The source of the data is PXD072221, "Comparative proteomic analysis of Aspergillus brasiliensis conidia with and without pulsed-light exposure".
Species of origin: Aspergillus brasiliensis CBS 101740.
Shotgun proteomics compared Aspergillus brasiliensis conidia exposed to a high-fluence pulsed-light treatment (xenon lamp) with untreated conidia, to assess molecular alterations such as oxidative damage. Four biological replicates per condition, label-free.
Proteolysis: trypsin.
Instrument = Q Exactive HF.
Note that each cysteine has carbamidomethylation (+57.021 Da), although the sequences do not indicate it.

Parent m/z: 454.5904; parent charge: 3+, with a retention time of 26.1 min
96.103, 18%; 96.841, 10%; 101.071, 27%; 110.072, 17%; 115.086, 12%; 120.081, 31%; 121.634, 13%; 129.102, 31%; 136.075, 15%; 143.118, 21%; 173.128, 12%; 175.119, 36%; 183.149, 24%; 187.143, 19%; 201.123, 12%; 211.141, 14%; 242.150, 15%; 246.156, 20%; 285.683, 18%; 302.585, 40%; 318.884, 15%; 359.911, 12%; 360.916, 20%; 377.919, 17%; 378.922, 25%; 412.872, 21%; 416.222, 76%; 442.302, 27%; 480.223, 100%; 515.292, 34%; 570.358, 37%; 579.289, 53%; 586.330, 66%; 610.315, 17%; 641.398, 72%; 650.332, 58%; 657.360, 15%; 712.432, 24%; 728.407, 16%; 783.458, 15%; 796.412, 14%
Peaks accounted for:
y1+: 175.119
y2+: 246.156
y4+: 480.223
y5+: 579.289
y6+: 650.332
b4+: 442.302
b5+: 570.358
b5++: 285.683
b6+: 641.398
b7+: 712.432
b8+: 783.458
y4-CH4SO+: 416.222
y5-CH4SO+: 515.292
y6-CH4SO+: 586.330
y8-CH4SO+: 728.407
int SI-CO: 173.128
int SI: 201.123
int LQ: 242.150
immonium Q: 101.071
Ranked matches:
  KSILQAAAVSM[+15.9949]AR	almost certain
Modifications: oxidation on M11
Calculated monoisotopic mass: 1360.7497 Da
Explained intensity: 63%
Bond coverage: 8 of 12
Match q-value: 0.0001
Protein: Eisosome protein 1 (ASPBRDRAFT_45014, A0A1L9UGF9)
Observed mass: 1360.749 Da